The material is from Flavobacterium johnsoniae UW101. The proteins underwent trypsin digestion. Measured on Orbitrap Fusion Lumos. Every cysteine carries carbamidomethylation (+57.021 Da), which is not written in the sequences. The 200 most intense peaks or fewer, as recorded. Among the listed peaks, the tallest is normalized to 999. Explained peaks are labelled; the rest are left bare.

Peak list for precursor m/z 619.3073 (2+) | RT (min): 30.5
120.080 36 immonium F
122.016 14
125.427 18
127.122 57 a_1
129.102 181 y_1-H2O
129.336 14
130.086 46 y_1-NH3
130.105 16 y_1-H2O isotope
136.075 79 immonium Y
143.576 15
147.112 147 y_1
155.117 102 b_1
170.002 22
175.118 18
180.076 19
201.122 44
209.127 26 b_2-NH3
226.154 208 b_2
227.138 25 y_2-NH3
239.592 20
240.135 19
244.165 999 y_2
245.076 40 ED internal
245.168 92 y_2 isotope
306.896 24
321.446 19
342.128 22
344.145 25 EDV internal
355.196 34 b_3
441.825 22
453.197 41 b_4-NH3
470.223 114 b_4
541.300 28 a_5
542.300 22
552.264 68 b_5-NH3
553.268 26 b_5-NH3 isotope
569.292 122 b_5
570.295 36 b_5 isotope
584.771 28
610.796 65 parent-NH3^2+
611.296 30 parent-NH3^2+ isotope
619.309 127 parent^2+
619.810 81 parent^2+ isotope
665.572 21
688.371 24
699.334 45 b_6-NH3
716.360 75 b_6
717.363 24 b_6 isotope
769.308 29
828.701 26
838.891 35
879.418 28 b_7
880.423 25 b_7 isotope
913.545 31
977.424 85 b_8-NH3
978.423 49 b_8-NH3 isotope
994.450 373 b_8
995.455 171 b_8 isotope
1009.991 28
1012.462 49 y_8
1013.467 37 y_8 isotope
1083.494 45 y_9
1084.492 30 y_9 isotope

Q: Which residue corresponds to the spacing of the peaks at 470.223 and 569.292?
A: Gap of 99.069 observed, consistent with residue mass 99.068 for valine (V).

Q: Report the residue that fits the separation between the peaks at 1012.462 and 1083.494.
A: The gap is 71.032, which matches alanine (A), residue mass 71.037.

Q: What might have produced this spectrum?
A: (+26.02)-KAEDVFYDPK
Confidence: highly likely, 90%

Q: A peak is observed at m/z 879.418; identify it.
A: What appears at m/z 879.418 is b_7, namely the first 7 residues (KAEDVFY), charge 1+.

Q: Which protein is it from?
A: Peptidase family S33 (Fjoh_1801, A5FIZ2), residues 140 to 149.

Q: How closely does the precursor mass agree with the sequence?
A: Computed m/z 619.3086, giving -2.1 ppm error.

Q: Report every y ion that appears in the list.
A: y1, y2, y8 and y9.